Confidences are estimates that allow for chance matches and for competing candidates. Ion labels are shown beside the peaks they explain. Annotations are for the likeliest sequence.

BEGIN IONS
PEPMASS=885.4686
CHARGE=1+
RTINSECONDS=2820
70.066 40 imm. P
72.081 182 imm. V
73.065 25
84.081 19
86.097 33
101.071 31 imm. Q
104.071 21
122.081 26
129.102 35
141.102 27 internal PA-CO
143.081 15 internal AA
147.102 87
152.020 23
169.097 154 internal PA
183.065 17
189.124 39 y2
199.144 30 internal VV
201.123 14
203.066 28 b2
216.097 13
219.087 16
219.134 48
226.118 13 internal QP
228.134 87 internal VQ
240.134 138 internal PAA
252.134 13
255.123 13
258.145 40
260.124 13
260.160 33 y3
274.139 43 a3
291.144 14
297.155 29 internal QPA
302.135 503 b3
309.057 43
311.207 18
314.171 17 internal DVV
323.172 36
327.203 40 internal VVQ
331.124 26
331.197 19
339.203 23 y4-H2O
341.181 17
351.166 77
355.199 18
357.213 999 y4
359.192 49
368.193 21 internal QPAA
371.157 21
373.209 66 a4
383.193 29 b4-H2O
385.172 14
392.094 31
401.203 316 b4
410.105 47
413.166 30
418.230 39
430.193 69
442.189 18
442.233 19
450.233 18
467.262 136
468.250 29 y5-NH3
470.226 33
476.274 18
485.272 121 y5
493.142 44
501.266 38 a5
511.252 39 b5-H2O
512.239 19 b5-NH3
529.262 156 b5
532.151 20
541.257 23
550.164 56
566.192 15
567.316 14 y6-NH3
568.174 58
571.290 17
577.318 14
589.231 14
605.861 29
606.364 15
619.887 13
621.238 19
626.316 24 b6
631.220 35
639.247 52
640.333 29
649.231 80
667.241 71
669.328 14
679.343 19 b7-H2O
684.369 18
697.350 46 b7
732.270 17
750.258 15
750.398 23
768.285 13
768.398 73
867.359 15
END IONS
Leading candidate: SDVVQPAAV (high, 99%)
PTMs: none
Chemical formula: C38H64N10O14
Precursor mass error: +1.1 ppm
Matched intensity: 62%
Cleavages seen: 6 of 8
Stretches of unproven order: S1-D2, A8-V9

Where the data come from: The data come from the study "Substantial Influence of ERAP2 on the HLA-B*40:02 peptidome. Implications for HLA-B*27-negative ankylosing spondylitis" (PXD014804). Organism of origin: Homo sapiens. Conditions of this sample: strain: HMy2.C1R transfected with HLA-B*40:02; material: B lymphoblastoid cells; extract: HLA class I-bound peptides (W6/32 immunoaffinity, acid elution). Enzyme: none (no digestion step). How were the spectra acquired? On Q Exactive, using HCD.